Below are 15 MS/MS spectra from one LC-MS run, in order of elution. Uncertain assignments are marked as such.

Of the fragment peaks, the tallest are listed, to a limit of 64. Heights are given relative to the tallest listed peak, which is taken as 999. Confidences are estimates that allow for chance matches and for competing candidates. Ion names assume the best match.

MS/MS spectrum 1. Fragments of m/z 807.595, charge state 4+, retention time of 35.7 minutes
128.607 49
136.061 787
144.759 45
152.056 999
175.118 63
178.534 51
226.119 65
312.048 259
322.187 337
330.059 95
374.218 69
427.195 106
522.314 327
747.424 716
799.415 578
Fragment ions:
- 175.118: y1
- 374.218: y6^2
- 522.314: y4
- 747.424: y6
- 799.415: y14-98^2
Peptide call: EDSSGM[+15.9949]HHENQTYPPYS[+79.9663]PQAQPQPIHR
Probability correct: 0.55
Alternative assignments: none found

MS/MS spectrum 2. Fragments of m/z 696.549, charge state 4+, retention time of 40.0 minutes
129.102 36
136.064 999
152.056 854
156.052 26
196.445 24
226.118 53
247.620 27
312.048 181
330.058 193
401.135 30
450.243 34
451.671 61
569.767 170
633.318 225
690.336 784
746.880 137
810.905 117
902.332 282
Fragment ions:
- 129.102: y1-18
- 450.243: b5-17
- 451.671: y8-98^2
- 633.318: b12^2
- 690.336: b13^2
- 746.880: b14^2
- 810.905: b15^2
- 902.332: y8-98
Peptide call: AGIPQHHPPMAQNLQYPDDS[+79.9663]DDEK
Probability correct: 0.60
Alternative assignments: none found

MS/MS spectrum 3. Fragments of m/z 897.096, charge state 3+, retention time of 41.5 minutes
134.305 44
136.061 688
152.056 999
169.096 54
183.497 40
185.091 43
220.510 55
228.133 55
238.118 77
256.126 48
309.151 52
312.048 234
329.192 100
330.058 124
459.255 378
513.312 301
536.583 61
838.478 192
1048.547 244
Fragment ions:
- 169.096: b2
- 228.133: a3
- 238.118: b3-18
- 256.126: b3
- 309.151: b4-18
- 329.192: y3
- 513.312: y5
- 838.478: y8
Peptide call: APSATSPSGQLPHHS[+79.9663]STQPLDLAPGR
Probability correct: 0.15
Alternative assignments: APSATS[+79.9663]PSGQLPHHSSTQPLDLAPGR - 0.15; APSATSPSGQLPHHSS[+79.9663]TQPLDLAPGR - 0.15; APSATSPSGQLPHHSST[+79.9663]QPLDLAPGR - 0.10

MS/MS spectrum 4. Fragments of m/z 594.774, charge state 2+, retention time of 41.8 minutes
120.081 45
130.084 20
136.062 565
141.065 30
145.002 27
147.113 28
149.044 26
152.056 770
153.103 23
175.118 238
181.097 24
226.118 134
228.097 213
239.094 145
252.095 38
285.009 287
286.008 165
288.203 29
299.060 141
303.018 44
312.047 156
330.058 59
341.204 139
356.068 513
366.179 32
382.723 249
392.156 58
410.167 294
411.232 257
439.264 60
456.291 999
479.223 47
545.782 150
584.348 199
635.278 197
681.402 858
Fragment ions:
- 175.118: y1
- 226.118: PQ internal
- 252.095: b3-18
- 288.203: y2
- 341.204: y6^2
- 382.723: y7-98^2
- 410.167: b5-98
- 411.232: y8-98^2
- 439.264: y4-17
- 456.291: y4
- 545.782: precursor-98^2
- 584.348: y5
- 635.278: b7-98
- 681.402: y6
Peptide call: [-17.0265]-QASGT[+79.9663]PQPALR
Probability correct: 0.95
Alternative assignments: none found

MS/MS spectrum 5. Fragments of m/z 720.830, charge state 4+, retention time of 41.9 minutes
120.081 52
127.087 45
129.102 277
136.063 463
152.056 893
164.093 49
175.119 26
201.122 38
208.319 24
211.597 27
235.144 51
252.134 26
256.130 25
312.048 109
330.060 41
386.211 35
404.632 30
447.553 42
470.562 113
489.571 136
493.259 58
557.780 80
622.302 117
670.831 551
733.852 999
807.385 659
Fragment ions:
- 120.081: F immonium
- 175.119: y1
- 252.134: PPG internal
- 386.211: y3
- 447.553: y12^3
- 493.259: y9^2
- 557.780: y10^2
- 622.302: y11^2
- 670.831: y12^2
- 733.852: y14-98^2
- 807.385: y15-98^2
Peptide call: AMKPPGGESSNLFGS[+79.9663]PEEATPSSRPNR
Probability correct: 0.90
Alternative assignments: none found

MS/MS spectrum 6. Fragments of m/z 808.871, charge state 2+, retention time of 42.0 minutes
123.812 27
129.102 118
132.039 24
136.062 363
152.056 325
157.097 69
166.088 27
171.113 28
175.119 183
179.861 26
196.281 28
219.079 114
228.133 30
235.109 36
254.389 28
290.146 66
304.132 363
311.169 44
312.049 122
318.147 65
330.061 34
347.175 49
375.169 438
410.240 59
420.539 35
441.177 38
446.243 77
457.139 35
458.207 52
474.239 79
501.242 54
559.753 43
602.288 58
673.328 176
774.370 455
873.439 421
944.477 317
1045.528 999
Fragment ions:
- 129.102: a2
- 157.097: b2
- 171.113: AV internal
- 175.119: y1
- 219.079: M[+15.9949]A internal
- 290.146: y2
- 304.132: b3
- 311.169: b4-64
- 318.147: VM[+15.9949]A internal
- 347.175: a4
- 375.169: b4
- 410.240: b5-64
- 446.243: a5
- 457.139: y3
- 474.239: b5
- 501.242: y5-98
- 602.288: y6-98
- 673.328: y7-98
- 774.370: y8-98
- 873.439: y9-98
- 944.477: y10-98
- 1045.528: y11-98
Peptide call: GVM[+15.9949]AVTAVTATAAS[+79.9663]DR
Probability correct: 0.98
Alternative assignments: none found

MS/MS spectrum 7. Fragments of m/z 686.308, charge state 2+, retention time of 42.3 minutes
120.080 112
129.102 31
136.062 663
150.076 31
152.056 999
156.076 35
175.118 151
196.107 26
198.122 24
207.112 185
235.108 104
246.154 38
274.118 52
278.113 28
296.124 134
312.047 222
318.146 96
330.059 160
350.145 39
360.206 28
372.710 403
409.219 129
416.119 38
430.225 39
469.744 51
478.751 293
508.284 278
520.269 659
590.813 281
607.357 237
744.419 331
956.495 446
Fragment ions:
- 120.080: F immonium
- 175.118: y1
- 207.112: a2
- 235.108: b2
- 246.154: y2
- 318.146: b3-98
- 350.145: PDH internal
- 372.710: y6^2
- 409.219: y3
- 416.119: b3
- 430.225: y7^2
- 469.744: y8-18^2
- 478.751: y8^2
- 508.284: y4
- 520.269: y9-98^2
- 607.357: y5
- 744.419: y6
- 956.495: y8
Peptide call: SFT[+79.9663]PDHVVYAR
Probability correct: 0.99
Alternative assignments: none found

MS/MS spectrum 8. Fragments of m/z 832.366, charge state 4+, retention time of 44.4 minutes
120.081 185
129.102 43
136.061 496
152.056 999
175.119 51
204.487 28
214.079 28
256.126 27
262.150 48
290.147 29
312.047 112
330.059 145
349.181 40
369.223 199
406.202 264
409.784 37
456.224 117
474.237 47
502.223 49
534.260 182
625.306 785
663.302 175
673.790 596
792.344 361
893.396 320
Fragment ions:
- 120.081: F immonium
- 175.119: y1
- 262.150: y2
- 290.147: b3
- 349.181: y3
- 406.202: y4
- 474.237: b5-18
- 502.223: y9-18^2
- 534.260: y5
- 663.302: y6
- 792.344: y7
- 893.396: y8
Peptide call: AAFTTPDHAPLS[+79.9663]PQSSVASSGSEQTEEQGSSR
Probability correct: 0.30
Alternative assignments: AAFTT[+79.9663]PDHAPLSPQSSVASSGSEQTEEQGSSR - 0.30; AAFT[+79.9663]TPDHAPLSPQSSVASSGSEQTEEQGSSR - 0.05

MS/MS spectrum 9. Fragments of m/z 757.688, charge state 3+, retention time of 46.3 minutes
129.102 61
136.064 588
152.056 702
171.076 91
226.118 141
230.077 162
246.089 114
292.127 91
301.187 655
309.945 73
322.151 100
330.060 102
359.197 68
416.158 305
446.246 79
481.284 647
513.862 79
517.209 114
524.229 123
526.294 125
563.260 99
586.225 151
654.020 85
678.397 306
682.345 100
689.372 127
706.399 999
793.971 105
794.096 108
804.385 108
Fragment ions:
- 322.151: y2
- 481.284: b4
- 563.260: y9-98^2
- 682.345: b13^2
- 689.372: b6-17
- 706.399: b6
Peptide call: QRPVPQPSSASLDEYT[+79.9663]LM[+15.9949]R
Probability correct: 0.45
Alternative assignments: QRPVPQPSSAS[+79.9663]LDEYTLM[+15.9949]R - 0.15; QRPVPQPSSASLDEY[+79.9663]TLM[+15.9949]R - 0.10; QRPVPQPSS[+79.9663]ASLDEYTLM[+15.9949]R - 0.10

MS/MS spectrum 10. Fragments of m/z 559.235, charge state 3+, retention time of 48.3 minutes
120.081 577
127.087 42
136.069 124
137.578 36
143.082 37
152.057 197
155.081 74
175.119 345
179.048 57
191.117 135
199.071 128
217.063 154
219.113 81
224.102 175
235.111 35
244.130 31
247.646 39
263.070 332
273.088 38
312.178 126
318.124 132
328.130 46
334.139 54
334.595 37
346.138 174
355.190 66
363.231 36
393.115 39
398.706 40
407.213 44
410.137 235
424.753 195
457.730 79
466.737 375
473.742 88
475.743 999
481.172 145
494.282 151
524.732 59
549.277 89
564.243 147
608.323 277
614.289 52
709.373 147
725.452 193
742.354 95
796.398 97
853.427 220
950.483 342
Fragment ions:
- 120.081: F immonium
- 127.087: PG-28 internal
- 155.081: PG internal
- 175.119: y1
- 191.117: FA-28 internal
- 199.071: b2-64
- 219.113: FA internal
- 247.646: y4-98^2
- 263.070: b2
- 312.178: y2
- 334.139: DFA internal
- 346.138: b3-64
- 355.190: y6-98^2
- 398.706: y7-98^2
- 410.137: b3
- 475.743: y9-98^2
- 481.172: b4
- 494.282: y4-98
- 524.732: y9^2
- 549.277: y10-98^2
- 564.243: b5-64
- 608.323: y5-98
- 709.373: y6-98
- 796.398: y7-98
- 853.427: y8-98
- 950.483: y9-98
Peptide call: M[+15.9949]DFAFPGSTNS[+79.9663]LHR
Probability correct: 0.99
Alternative assignments: none found

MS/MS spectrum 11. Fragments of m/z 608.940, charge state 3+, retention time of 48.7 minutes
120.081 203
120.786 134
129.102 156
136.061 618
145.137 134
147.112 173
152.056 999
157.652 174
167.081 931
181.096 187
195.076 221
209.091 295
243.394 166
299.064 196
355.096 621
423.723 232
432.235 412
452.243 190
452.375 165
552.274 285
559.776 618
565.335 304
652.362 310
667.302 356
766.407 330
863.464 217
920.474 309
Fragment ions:
- 120.081: F immonium
- 129.102: y1-18
- 147.112: y1
- 209.091: b2-18
- 423.723: y8-17^2
- 432.235: y8^2
- 452.243: y4
- 565.335: y5
- 652.362: y6
- 766.407: y7
- 863.464: y8
- 920.474: y9
Peptide call: EPPS[+79.9663]PSETGPNSLGTFK
Probability correct: 0.65
Alternative assignments: EPPSPS[+79.9663]ETGPNSLGTFK - 0.20

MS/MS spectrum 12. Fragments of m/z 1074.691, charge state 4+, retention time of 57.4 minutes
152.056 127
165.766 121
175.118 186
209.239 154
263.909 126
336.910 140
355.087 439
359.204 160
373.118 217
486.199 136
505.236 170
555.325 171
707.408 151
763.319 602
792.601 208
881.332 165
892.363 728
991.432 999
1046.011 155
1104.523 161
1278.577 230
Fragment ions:
- 175.118: y1
- 373.118: PC[+57.0215]D internal
- 486.199: PC[+57.0215]DL internal
- 505.236: y4
- 763.319: y6
- 892.363: y7
- 991.432: y8
- 1104.523: y9
- 1278.577: y11
Peptide call: LSSSEETESTQC[+57.0215]C[+57.0215]PGS[+79.9663]PVAQTESPC[+57.0215]DLSSIVEEENTDR
Probability correct: 0.15
Alternative assignments: LSSSEETESTQC[+57.0215]C[+57.0215]PGSPVAQTES[+79.9663]PC[+57.0215]DLSSIVEEENTDR - 0.15

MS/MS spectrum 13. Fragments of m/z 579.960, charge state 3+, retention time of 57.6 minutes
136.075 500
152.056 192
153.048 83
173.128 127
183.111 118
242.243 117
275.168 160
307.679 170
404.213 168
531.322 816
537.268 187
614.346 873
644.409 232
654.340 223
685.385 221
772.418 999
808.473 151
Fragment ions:
- 183.111: b2-98
- 275.168: y3
- 307.679: y6^2
- 404.213: y4
- 614.346: y6
- 654.340: b7-98
- 685.385: y7
- 772.418: y8
Peptide call: S[+79.9663]LSSPTVTLSAPLEGAK
Probability correct: 0.55
Alternative assignments: SLSS[+79.9663]PTVTLSAPLEGAK - 0.25; SLS[+79.9663]SPTVTLSAPLEGAK - 0.05

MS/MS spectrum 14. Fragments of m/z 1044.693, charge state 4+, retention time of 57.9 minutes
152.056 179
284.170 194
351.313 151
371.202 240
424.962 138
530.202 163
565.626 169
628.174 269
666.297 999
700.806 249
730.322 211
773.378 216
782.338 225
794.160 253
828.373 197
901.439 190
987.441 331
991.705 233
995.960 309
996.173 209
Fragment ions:
- 284.170: y2
- 371.202: y3
- 530.202: b5-98
- 628.174: b5
- 666.297: y12^2
- 700.806: y13-98^2
- 730.322: b14^2
- 773.378: y7
- 782.338: y14-98^2
- 828.373: b16-18^2
- 901.439: y8
- 987.441: b19^2
Peptide call: [-17.0265]-QS[+79.9663]PDHPTVGAGVLHITENGPTEVDYS[+79.9663]PSDMQDSSLSHK
Probability correct: 0.80
Alternative assignments: none found

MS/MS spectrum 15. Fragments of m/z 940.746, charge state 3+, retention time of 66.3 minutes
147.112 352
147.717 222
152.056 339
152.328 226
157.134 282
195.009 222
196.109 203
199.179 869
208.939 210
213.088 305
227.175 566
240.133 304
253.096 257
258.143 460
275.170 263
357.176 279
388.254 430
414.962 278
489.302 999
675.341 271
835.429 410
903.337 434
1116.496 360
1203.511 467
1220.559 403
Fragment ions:
- 147.112: y1
- 199.179: a2
- 227.175: b2
- 258.143: y2-17
- 275.170: y2
- 357.176: LGDA internal
- 388.254: y3
- 489.302: y4
- 835.429: y7
- 1203.511: y10
- 1220.559: y11-98
Peptide call: LLEDGEDFNLGDALDS[+79.9663]SNSMQTIQK
Probability correct: 0.50
Alternative assignments: LLEDGEDFNLGDALDSS[+79.9663]NSMQTIQK - 0.30; LLEDGEDFNLGDALDSSNS[+79.9663]MQTIQK - 0.05

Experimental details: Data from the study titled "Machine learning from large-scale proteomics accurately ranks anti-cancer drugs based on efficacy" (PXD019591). Source organism: Homo sapiens. Conditions of this sample: material: cancer cell line. The proteins underwent trypsin digestion. Instrument used: Q Exactive Plus.